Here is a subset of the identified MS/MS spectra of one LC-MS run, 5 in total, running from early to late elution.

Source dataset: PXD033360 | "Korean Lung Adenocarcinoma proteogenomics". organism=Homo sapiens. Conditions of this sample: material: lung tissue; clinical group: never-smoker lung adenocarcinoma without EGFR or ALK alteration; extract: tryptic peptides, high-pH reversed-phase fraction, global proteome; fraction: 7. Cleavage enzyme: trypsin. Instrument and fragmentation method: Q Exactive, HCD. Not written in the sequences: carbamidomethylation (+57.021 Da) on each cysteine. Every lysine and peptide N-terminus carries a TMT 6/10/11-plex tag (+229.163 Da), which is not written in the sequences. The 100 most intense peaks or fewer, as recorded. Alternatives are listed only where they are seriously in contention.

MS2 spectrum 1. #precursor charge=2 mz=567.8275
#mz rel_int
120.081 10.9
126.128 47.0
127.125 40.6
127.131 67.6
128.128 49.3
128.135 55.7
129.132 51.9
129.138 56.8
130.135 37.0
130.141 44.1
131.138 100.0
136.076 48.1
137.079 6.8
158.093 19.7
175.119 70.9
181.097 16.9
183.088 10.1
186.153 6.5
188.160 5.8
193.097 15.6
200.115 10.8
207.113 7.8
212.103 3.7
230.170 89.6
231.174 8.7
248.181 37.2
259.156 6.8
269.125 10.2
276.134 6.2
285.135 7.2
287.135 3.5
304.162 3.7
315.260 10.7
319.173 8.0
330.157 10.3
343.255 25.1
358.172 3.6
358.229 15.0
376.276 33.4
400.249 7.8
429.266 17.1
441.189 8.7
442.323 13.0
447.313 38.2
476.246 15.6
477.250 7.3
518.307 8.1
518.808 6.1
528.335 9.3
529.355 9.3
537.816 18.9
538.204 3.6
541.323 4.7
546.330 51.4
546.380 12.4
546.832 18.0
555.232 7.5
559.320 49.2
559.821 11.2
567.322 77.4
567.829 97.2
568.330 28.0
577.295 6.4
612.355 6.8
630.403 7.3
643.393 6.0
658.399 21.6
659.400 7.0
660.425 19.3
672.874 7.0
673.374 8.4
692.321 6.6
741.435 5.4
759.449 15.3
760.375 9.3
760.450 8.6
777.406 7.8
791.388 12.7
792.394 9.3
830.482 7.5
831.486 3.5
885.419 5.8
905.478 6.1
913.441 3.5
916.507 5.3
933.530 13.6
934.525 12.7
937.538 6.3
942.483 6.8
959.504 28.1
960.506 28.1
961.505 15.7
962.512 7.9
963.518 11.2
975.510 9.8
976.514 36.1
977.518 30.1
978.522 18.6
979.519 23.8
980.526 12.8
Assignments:
- 131.14: reporter
- 567.83: parent(2+) 13C
- 230.17: cleaved tag
- 567.32: parent(2+)
- 175.12: y1
- 127.13: reporter
- 129.14: reporter
- 128.14: reporter
- 129.13: reporter
- 128.13: reporter
- 126.13: reporter
- 130.14: reporter
- 127.13: reporter
- 130.14: reporter
- 568.33: parent(2+) 13C2
- 343.26: b1
- 658.40: b4
- 158.09: y1-NH3
- 476.25: y4
- 759.45: b5
- 442.32: b2
- 791.39: y7
- 315.26: a1
- 529.36: b3
- 792.39: y7 13C
- 231.17: cleaved tag 13C
- 760.45: b5 13C
- 830.48: b6
- 477.25: y4 13C
- 630.40: a4
- 659.40: b4 13C
- 692.32: y6
- 741.44: b5-H2O
- 304.16: y2
- 358.17: y3-NH3
- 287.14: y2-NH3
- 831.49: b6 13C
Call: LVSETAER picked at isotope +1, probable
Mods: only the fixed ones; Protein's organism: Homo sapiens; Residues the ladder does not order: none

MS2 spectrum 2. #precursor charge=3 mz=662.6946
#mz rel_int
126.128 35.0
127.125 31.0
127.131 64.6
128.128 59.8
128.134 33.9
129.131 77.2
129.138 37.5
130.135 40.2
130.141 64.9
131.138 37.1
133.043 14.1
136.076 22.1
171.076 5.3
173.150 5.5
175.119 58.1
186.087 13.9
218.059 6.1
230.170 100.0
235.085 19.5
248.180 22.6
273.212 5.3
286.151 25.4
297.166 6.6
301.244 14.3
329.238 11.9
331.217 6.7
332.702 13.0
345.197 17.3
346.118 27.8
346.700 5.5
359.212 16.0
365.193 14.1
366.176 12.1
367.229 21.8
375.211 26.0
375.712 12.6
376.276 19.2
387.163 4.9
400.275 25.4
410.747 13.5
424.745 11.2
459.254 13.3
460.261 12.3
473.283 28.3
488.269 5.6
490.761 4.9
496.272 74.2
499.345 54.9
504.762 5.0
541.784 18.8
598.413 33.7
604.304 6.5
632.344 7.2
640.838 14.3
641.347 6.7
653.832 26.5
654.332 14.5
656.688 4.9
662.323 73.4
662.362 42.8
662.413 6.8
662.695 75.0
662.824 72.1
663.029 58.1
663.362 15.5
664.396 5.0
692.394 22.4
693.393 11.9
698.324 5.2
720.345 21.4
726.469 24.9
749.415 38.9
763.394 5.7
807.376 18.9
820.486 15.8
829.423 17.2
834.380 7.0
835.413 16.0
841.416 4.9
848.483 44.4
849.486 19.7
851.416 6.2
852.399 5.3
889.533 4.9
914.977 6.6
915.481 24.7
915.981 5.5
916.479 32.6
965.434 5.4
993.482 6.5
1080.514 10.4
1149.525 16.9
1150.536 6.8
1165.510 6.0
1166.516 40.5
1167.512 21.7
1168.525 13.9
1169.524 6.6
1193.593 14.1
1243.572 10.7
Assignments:
- 230.17: cleaved tag
- 129.13: reporter
- 662.70: parent(3+)
- 130.14: reporter
- 127.13: reporter
- 128.13: reporter
- 663.03: parent(3+) 13C
- 175.12: y1
- 499.35: b3
- 130.14: reporter
- 129.14: reporter
- 131.14: reporter
- 126.13: reporter
- 128.13: reporter
- 598.41: b4
- 127.13: reporter
- 400.28: b2
- 286.15: y2
- 726.47: b5
- 136.08: imm. Y
- 829.42: y15(2+)
- 835.41: y7-NH3
- 663.36: parent(3+) 13C2
- 301.24: a1
- 365.19: y3-H2O
- 366.18: y3-NH3
- 329.24: b1
- 1243.57: y11-NH3
- 1080.51: y10-NH3
- 993.48: y9-NH3
- 656.69: parent-H2O(3+)
- 889.53: b6
Call: VAVVQYSGTGQQRPE(-18.01)R, probable
Mods: dehydration on E15; Precursor error: -1.3 ppm; Protein's organism: Homo sapiens; Residues the ladder does not order: S7-P14

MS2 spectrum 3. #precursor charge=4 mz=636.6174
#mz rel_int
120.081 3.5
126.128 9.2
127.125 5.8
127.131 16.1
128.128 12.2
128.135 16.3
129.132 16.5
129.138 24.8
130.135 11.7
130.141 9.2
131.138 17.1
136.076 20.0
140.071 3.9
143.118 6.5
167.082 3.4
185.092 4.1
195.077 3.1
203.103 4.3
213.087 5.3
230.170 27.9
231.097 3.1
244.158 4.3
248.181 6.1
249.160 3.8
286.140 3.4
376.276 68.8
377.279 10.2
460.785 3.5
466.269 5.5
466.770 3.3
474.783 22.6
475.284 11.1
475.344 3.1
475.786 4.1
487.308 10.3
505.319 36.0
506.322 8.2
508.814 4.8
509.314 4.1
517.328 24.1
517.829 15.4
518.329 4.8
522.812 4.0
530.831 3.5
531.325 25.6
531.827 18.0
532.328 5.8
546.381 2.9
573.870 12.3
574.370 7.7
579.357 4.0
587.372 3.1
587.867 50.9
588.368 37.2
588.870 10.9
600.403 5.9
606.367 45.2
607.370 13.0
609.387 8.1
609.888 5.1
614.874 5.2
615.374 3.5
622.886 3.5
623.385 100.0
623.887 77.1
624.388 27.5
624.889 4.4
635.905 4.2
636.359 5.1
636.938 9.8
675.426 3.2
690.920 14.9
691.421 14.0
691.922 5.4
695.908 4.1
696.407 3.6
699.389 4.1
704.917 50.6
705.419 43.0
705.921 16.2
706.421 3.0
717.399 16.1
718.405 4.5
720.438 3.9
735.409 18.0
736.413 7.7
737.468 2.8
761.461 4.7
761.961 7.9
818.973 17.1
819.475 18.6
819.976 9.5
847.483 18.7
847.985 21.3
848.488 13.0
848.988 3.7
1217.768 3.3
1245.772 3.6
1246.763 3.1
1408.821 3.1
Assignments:
- 623.39: b9(2+)
- 623.89: b9(2+) 13C
- 376.28: y1
- 587.87: b8(2+)
- 704.92: b10(2+)
- 606.37: y3
- 705.42: b10(2+) 13C
- 588.37: b8(2+) 13C
- 505.32: y2
- 230.17: cleaved tag
- 624.39: b9(2+) 13C2
- 531.33: b7(2+)
- 129.14: reporter
- 474.78: b6(2+)
- 847.99: b13(2+) 13C
- 136.08: imm. Y
- 847.48: b13(2+)
- 819.48: b12(2+) 13C
- 735.41: y4
- 531.83: b7(2+) 13C
- 818.97: b12(2+)
- 131.14: reporter
- 129.13: reporter
- 128.14: reporter
- 705.92: b10(2+) 13C2
- 127.13: reporter
- 717.40: y4-H2O
- 607.37: y3 13C
- 848.49: b13(2+) 13C2
- 128.13: reporter
- 130.14: reporter
- 475.28: b6(2+) 13C
- 588.87: b8(2+) 13C2
- 487.31: y2-H2O
- 377.28: y1 13C
- 819.98: b12(2+) 13C2
- 126.13: reporter
- 130.14: reporter
- 506.32: y2 13C
- 761.96: b11(2+) 13C
- 736.41: y4 13C
- 600.40: b3
- 532.33: b7(2+) 13C2
- 127.13: reporter
- 466.27: b6-NH3(2+)
- 213.09: int ET-H2O
- 614.87: b9-NH3(2+)
- 761.46: b11(2+)
- 718.41: y4-H2O 13C
- 624.89: b9(2+) 13C3
- 244.16: y2-H2O(2+)
- 203.10: int ET-CO
- 475.79: b6(2+) 13C2
- 695.91: b10-H2O(2+)
- 579.36: b8-NH3(2+)
- 522.81: b7-NH3(2+)
- 720.44: b4-NH3
- 848.99: b13(2+) 13C3
- 696.41: b10-H2O(2+) 13C
- 1245.77: b9
- 615.37: b9-NH3(2+) 13C
- 286.14: int IDG
- 1217.77: a9
- 466.77: b6-NH3(2+) 13C
- 1408.82: b10
- 231.10: int ET
- 706.42: b10(2+) 13C3
- 737.47: b4
Call: TLRHPNILAYIDGLETEK picked at isotope +2, confident
Mods: only the fixed ones; Protein's organism: Homo sapiens; Residues the ladder does not order: T1-R3, P5-N6

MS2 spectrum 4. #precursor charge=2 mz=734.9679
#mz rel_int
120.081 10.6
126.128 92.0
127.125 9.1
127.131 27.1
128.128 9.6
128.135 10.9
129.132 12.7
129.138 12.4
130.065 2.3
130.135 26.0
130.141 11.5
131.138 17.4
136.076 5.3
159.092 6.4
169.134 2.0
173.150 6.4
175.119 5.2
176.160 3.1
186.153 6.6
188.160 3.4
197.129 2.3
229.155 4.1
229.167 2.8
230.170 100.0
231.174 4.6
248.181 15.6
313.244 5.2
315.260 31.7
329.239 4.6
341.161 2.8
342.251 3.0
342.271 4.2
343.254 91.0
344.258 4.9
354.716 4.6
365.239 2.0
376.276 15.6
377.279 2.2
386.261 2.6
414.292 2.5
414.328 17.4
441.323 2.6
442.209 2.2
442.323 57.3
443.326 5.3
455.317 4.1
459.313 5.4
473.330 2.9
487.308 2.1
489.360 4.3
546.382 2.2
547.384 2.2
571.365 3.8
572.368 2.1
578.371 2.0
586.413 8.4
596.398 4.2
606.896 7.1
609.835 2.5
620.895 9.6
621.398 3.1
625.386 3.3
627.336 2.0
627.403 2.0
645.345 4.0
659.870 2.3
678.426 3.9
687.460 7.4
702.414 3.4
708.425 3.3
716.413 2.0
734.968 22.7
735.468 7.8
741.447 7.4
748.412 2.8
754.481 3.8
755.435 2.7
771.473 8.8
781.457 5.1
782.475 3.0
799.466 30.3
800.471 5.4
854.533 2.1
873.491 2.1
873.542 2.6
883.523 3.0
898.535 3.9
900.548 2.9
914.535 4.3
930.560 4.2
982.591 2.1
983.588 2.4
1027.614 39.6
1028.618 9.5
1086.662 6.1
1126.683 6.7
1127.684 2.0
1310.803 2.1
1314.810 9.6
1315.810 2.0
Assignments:
- 230.17: cleaved tag
- 126.13: reporter
- 343.25: b1
- 442.32: b2
- 1027.61: y7
- 315.26: a1
- 799.47: int PGWTK
- 127.13: reporter
- 130.14: reporter
- 734.97: parent(2+)
- 131.14: reporter
- 414.33: a2
- 129.13: reporter
- 129.14: reporter
- 130.14: reporter
- 128.14: reporter
- 128.13: reporter
- 620.90: b7(2+)
- 1028.62: y7 13C
- 127.13: reporter
- 586.41: y3
- 735.47: parent(2+) 13C
- 687.46: y4
- 1126.68: y8
- 159.09: imm. W
- 459.31: int TK
- 800.47: int PGWTK 13C
- 443.33: b2 13C
- 344.26: b1 13C
- 231.17: cleaved tag 13C
- 596.40: b4
- 930.56: y6
- 229.16: y2
- 455.32: int KP
- 754.48: a5
- 702.41: int GWTK
- 621.40: b7(2+) 13C
- 782.48: b5
- 883.52: b6
- 341.16: int PGW
- 873.54: y5
- 197.13: int VP
- 442.21: int PGWT
- 169.13: int VP-CO
- 1127.68: y8 13C
Call: LVPGWTKPI, confident
Mods: only the fixed ones; Precursor error: -0.5 ppm; Protein's organism: Homo sapiens; Peptide ends: one end was not made by the enzyme; Residues the ladder does not order: P8-I9

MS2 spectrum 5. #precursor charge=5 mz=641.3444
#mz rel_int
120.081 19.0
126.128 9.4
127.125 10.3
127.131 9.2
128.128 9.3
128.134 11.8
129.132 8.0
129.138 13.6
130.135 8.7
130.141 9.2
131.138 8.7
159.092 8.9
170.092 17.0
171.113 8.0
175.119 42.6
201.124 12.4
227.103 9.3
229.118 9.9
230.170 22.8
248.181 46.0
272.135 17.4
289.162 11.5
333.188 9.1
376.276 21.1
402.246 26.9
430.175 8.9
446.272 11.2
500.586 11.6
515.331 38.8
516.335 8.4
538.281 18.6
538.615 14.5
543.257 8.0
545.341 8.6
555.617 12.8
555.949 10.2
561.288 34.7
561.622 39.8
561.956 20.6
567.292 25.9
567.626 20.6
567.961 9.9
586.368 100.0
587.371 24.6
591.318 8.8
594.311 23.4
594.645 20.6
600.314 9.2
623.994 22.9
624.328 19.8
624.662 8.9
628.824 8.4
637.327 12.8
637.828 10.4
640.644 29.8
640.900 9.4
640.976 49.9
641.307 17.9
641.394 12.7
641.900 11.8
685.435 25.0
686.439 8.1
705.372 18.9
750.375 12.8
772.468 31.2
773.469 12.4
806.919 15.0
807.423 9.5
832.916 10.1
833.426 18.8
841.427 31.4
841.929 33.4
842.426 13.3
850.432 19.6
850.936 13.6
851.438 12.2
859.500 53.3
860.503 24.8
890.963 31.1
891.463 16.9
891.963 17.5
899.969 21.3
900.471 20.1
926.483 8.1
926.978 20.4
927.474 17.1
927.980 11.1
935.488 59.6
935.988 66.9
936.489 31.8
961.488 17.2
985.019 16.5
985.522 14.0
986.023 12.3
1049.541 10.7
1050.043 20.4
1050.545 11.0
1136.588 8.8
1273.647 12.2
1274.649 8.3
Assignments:
- 586.37: y5
- 935.99: b15(2+) 13C
- 935.49: b15(2+)
- 859.50: y8
- 175.12: y1
- 515.33: y4
- 841.93: b13-H2O(2+) 13C
- 936.49: b15(2+) 13C2
- 841.43: b13-H2O(2+)
- 772.47: y7
- 890.96: b14-H2O(2+)
- 402.25: y3
- 567.29: b13(3+)
- 685.44: y6
- 860.50: y8 13C
- 587.37: y5 13C
- 623.99: b15(3+)
- 230.17: cleaved tag
- 899.97: b14(2+)
- 567.63: b13(3+) 13C
- 926.98: b15-NH3(2+)
- 1050.04: b17(2+) 13C
- 900.47: b14(2+) 13C
- 624.33: b15(3+) 13C
- 850.43: b13(2+)
- 538.28: b12(3+)
- 891.96: b14-H2O(2+) 13C2
- 272.14: y2-NH3
- 927.47: b15-NH3(2+) 13C
- 891.46: b14-H2O(2+) 13C
- 985.02: b16(2+)
- 806.92: b12(2+)
- 538.62: b12(3+) 13C
- 985.52: b16(2+) 13C
- 850.94: b13(2+) 13C
- 129.14: reporter
- 842.43: b13-H2O(2+) 13C2
- 750.38: b11(2+)
- 637.33: b9(2+)
- 201.12: int LS
- 773.47: y7 13C
- 986.02: b16(2+) 13C2
- 851.44: b13(2+) 13C2
- 1273.65: b9
- 128.13: reporter
- 500.59: b11(3+)
- 289.16: y2
- 927.98: b15-NH3(2+) 13C2
- 1050.55: b17(2+) 13C2
- 1049.54: b17(2+)
- 637.83: b9(2+) 13C
- 127.13: reporter
- 567.96: b13(3+) 13C2
- 229.12: int VE
- 807.42: b12(2+) 13C
- 126.13: reporter
- 128.13: reporter
- 227.10: int PE
- 130.14: reporter
- 127.13: reporter
- 600.31: b14(3+)
- 624.66: b15(3+) 13C2
- 1136.59: b8
- 131.14: reporter
- 130.14: reporter
- 516.34: y4 13C
- 1274.65: b9 13C
- 926.48: b15-H2O(2+)
- 686.44: y6 13C
- 171.11: int VA
- 129.13: reporter
Call: QSPEHNLTHPELSVAVEMLSSVALINR picked at isotope +2, confident
Mods: only the fixed ones; Protein's organism: Homo sapiens; Residues the ladder does not order: Q1-T8, P10-E11, M18-L19